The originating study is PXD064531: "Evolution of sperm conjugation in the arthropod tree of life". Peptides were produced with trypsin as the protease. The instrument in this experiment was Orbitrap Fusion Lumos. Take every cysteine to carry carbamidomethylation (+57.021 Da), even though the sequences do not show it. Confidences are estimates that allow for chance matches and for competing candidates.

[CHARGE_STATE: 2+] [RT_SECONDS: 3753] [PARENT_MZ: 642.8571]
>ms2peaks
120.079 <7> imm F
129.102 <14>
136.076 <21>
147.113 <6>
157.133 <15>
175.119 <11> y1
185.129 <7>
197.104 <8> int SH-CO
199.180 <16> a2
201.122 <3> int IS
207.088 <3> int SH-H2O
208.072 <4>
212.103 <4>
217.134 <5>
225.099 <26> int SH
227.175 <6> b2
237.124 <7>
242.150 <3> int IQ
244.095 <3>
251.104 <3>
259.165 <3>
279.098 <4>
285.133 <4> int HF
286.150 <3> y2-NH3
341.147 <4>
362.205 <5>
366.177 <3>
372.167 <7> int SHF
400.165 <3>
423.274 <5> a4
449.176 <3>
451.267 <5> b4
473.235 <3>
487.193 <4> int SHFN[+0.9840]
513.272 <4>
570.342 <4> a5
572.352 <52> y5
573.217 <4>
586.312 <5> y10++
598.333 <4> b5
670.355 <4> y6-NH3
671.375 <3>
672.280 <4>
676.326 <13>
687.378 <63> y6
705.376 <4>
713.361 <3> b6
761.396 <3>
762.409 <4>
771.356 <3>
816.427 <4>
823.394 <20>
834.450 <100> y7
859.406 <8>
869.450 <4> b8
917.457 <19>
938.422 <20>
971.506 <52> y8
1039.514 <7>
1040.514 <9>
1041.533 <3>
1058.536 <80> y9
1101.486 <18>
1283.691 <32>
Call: LISHFN[+0.9840]GVIQR
How sure: 99%
Chemical formula: C58H93N17O16 | Calculated mass: 1283.6986 Da | Explained intensity: 62% | Bonds covered: 8 of 10